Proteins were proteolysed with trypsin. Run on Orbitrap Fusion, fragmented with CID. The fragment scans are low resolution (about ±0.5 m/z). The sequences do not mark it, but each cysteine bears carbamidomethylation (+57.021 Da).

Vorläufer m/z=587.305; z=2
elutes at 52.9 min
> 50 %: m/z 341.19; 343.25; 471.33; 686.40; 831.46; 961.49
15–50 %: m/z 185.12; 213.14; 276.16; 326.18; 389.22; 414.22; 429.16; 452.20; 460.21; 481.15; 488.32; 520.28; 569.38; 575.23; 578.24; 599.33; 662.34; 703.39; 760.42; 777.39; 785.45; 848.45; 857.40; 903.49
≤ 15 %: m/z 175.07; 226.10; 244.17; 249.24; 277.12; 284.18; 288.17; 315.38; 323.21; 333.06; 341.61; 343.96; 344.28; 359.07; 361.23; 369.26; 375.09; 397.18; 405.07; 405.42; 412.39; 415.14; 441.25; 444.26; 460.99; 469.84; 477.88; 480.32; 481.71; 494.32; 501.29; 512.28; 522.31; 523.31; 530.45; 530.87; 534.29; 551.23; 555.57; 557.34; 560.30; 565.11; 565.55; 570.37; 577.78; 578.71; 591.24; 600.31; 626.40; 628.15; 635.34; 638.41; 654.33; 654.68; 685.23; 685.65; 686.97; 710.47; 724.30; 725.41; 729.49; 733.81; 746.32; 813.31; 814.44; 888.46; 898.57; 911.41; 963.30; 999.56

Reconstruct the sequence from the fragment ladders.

The precursor at m/z 587.305 with charge 2+ has a neutral mass of 1172.595 Da.

y series (read from the C-terminus; start 19.018, water plus a proton):
y1 175.07: +156.05 = R
y2 276.16: +101.09 = T
y4 520.28: +244.12 = possibly D + E, or F + P, or L/I + M, or M(+15.99) + P
y5 591.24: +70.96 = A
y6 662.34: +71.10 = A
y7 777.39: +115.05 = D
y8 848.45: +71.06 = A
y9 961.49: +113.04 = L/I
Whole peptide (MH+) minus the last y ion: 212.11 = possibly D + P, or L/I + V

b ladder from the N-terminus, baseline proton = 1.007:
b2 213.14: +212.13 = possibly D + P, or L/I + V
b3 326.18: +113.04 = L/I
b4 397.18: +71.00 = A
b5 512.28: +115.10 = D
b7 654.33: +142.05 = a mass that would fit A + A
b9 898.57: +244.24 = possibly D + E, or F + P, or L/I + M, or M(+15.99) + P
b10 999.56: +100.99 = T
From the final b ion to the whole peptide (MH+ minus water): 156.03 = R

That gives [212.13 Da]LADAA[244.24 Da]TR; these steps do not settle the rest. Leu and Ile weigh the same, so both are written L.

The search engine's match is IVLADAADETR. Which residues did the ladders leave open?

The gap of 212.13 is IV, calculated 212.152.
The gap of 244.24 is DE, calculated 244.070.
Whole peptide: calculated 1172.604 Da, measured 1172.595.

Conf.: very high
Peak labels: 175.07: y_1+ | 276.16: y_2+ | 520.28: y_4+ | 591.24: y_5+ | 662.34: y_6+ | 777.39: y_7+ | 389.22: y_7++ | 848.45: y_8+ | 961.49: y_9+ | 481.15: y_9++ | 213.14: b_2+ | 326.18: b_3+ | 397.18: b_4+ | 512.28: b_5+ | 654.33: b_7+ | 898.57: b_9+ | 999.56: b_10+ | 760.42: y_7-NH3+ | 494.32: b_5-H2O+ | 185.12: a_2+ | 369.26: a_4+ | 626.40: a_7+ | 578.24: precursor-H2O++